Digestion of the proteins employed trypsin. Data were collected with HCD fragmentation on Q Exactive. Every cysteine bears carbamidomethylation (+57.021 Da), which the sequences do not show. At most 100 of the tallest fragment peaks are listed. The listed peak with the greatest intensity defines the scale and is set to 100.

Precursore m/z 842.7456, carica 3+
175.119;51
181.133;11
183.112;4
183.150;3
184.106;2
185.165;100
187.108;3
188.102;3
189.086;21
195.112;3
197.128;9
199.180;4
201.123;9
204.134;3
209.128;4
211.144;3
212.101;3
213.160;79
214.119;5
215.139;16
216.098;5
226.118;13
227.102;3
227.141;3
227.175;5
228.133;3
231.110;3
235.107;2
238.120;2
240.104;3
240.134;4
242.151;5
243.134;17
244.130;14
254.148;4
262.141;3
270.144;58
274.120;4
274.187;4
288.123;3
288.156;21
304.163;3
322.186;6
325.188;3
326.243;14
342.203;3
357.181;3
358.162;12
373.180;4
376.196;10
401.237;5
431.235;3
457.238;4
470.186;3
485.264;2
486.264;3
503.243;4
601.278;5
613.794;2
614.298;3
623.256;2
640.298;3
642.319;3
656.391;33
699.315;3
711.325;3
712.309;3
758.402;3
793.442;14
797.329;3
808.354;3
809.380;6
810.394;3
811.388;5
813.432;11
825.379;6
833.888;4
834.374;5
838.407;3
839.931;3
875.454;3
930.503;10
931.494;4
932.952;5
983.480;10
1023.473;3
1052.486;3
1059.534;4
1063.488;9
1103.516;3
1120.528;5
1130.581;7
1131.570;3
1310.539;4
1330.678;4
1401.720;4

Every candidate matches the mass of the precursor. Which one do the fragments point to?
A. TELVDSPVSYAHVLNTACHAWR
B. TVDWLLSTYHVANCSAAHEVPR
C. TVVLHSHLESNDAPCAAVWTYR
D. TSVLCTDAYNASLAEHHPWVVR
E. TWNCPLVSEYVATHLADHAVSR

Best fit: D

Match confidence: high
Peak assignments:
m/z 175.119: y1
m/z 189.086: b2
m/z 270.144: b3-H2O
m/z 274.187: y2
m/z 288.156: b3
m/z 401.237: b4
m/z 457.238: y7-NH3^2
m/z 656.391: y5
m/z 758.402: y13^2
m/z 793.442: y6
m/z 839.931: y14^2
m/z 875.454: y15^2
m/z 930.503: y7
m/z 932.952: y16^2
m/z 983.480: y17^2
m/z 1059.534: y8
m/z 1063.488: y18^2
m/z 1130.581: y9
m/z 1330.678: y11
m/z 1401.720: y12